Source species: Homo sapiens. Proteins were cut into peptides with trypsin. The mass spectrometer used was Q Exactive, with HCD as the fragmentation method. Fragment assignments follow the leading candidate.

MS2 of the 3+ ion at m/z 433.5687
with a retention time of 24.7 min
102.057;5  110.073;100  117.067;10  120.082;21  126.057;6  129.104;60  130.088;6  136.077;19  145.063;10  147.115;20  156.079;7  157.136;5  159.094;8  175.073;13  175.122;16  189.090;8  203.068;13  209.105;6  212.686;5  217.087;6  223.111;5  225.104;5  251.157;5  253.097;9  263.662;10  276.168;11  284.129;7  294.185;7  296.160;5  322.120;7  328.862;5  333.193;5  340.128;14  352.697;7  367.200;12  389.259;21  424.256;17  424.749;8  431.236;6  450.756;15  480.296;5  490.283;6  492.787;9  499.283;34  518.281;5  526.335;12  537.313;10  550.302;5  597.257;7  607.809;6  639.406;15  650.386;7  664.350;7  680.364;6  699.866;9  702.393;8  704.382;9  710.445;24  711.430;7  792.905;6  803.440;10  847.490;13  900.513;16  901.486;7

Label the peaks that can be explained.
147.12 is y1 +K, 294.19 is y2 +F, 518.28 is y4 +SH, 450.76 is y8++, 499.28 is y9++ +P, 333.19 is y9+++, 203.07 is b2 +DS, 129.10 is y1-H2O, 130.09 is y1-NH3, 284.13 is b3-H2O, 175.07 is a2, 367.20 is int. PPTA, 110.07 is imm H, 120.08 is imm F

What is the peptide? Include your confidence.
DSVPPTAISHFK (very strong, 99%)